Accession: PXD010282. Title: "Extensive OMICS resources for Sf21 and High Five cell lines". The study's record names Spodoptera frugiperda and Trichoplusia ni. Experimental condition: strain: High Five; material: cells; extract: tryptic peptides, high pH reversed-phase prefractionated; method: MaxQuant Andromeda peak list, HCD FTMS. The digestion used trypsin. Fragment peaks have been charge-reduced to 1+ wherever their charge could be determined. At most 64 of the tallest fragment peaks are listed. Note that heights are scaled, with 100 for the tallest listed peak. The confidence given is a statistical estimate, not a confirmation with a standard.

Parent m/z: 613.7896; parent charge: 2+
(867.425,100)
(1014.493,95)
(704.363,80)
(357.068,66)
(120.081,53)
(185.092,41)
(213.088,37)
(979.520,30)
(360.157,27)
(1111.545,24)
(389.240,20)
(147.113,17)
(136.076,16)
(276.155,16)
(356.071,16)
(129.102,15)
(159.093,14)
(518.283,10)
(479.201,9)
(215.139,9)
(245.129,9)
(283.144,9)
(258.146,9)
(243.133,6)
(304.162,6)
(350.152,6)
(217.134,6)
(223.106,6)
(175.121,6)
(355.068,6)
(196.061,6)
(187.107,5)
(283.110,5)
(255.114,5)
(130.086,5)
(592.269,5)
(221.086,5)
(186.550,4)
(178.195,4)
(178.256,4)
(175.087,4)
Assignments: 147.11 (y1 +K); 276.16 (y2 +E); 389.24 (y3 +L); 518.28 (y4 +E); 704.36 (y5 +W); 867.43 (y6 +Y); 1014.49 (y7 +F); 1111.55 (y8 +P); 213.09 (b2 +DP); 360.16 (b3 +F); 129.10 (y1-H2O); 130.09 (y1-NH3); 258.15 (y2-H2O); 185.09 (a2); 215.14 (int. EL-CO); 217.13 (int. PF-CO); 243.13 (int. EL); 245.13 (int. PF); 350.15 (int. YW); 120.08 (imm. F); 136.08 (imm. Y); 159.09 (imm. W)
Best match: DPFYWELEK
How sure: 99%
Close rivals: none
Molecular formula: C60H79N11O17
Monoisotopic mass: 1225.5655 Da
Error: -0.7 ppm
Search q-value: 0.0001
Precursor neutral mass: 1225.565 Da